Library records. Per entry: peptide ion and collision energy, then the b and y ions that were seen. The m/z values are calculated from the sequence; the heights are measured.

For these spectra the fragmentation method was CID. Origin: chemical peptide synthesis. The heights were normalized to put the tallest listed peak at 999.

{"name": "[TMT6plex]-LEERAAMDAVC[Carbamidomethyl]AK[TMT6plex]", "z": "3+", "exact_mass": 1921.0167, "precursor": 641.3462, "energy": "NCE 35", "mz": [343.254,376.276,379.224,447.313,450.261,472.297,515.781,573.295,601.339,607.344,608.813,658.348,661.350,706.412,725.871,738.363,773.881,777.449,790.392,892.476,1145.582], "relInt": [17,86,34,69,17,86,52,999,52,190,155,69,52,69,172,52,69,379,69,34,17], "label": ["b(1)","y(1)","b(4)++","y(2)","b(6)++","b(2)","b(7)++","b(8)++","b(3)","y(3)","b(9)++","b(10)++","y(10)++","y(4)","y(11)++","b(11)++","b(12)++","y(5)","y(12)++","y(6)","b(8)"]}

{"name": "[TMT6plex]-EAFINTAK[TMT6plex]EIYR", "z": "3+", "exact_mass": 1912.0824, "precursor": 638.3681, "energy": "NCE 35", "mz": [338.182,359.213,430.250,451.266,469.287,504.806,555.329,577.318,580.309,612.351,667.398,668.893,690.402,731.919,742.427,777.946,788.461,804.445,869.993,905.493,937.567,976.530,1008.604,1109.652,1223.695,1336.779], "relInt": [60,230,230,380,70,140,120,559,160,220,490,40,320,999,310,809,819,210,919,50,40,60,70,30,60,20], "label": ["y(2)","b(1)","b(2)","y(3)","y(5)++","y(6)++","y(7)++","b(3)","y(4)","y(8)++","b(8)++","y(9)++","b(4)","b(9)++","y(10)++","y(11)++","b(10)++","b(5)","b(11)++","b(6)","y(5)","b(7)","y(6)","y(7)","y(8)","y(9)"]}

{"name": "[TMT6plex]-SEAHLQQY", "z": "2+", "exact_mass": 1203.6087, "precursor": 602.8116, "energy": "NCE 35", "mz": [182.081,310.140,327.674,384.216,438.198,446.245,448.245,512.275,517.282,551.282,654.341,688.341,759.378,767.425,895.484], "relInt": [10,60,90,70,30,50,390,999,60,30,220,20,30,270,250], "label": ["y(1)","y(2)","b(4)++","b(5)++","y(3)","b(2)","b(6)++","b(7)++","b(3)","y(4)","b(4)","y(5)","y(6)","b(5)","b(6)"]}

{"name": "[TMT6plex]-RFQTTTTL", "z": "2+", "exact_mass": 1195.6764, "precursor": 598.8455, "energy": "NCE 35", "mz": [233.150,334.197,381.727,386.271,432.250,435.245,482.774,533.340,536.293,661.398,762.446,811.420,863.494,964.541,1065.589], "relInt": [127,28,70,98,183,14,591,999,14,98,42,14,113,183,28], "label": ["y(2)","y(3)","b(4)++","b(1)","b(5)++","y(4)","b(6)++","b(2)","y(5)","b(3)","b(4)","y(7)","b(5)","b(6)","b(7)"]}

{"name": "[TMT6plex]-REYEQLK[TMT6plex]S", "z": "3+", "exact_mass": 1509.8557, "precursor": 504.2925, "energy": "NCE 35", "mz": [193.639,258.161,339.692,386.271,404.214,417.250,463.308,468.243,515.314,524.785,576.392,678.377,703.414,704.450,807.420,833.493,935.478,996.556,1048.562], "relInt": [50,112,100,112,650,25,625,462,25,212,350,999,37,212,50,37,50,50,37], "label": ["b(1)++","b(2)++","b(3)++","b(1)","b(4)++","y(5)++","y(2)","b(5)++","b(2)","b(6)++","y(3)","b(3)","b(7)++","y(4)","b(4)","y(5)","b(5)","y(6)","b(6)"]}

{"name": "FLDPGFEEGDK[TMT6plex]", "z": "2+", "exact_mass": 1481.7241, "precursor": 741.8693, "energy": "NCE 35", "mz": [261.160,376.276,473.239,491.303,505.753,530.261,548.324,611.793,668.335,677.367,806.409,935.415,953.478,992.436,1010.499,1107.463,1222.579], "relInt": [54,648,81,108,54,108,405,999,81,756,648,162,135,81,108,486,108], "label": ["b(2)","y(1)","b(4)","y(2)","y(7)++","b(5)","y(3)","y(9)++","y(10)++","y(4)","y(5)","b(8)","y(6)","b(9)","y(7)","b(10)","y(9)"]}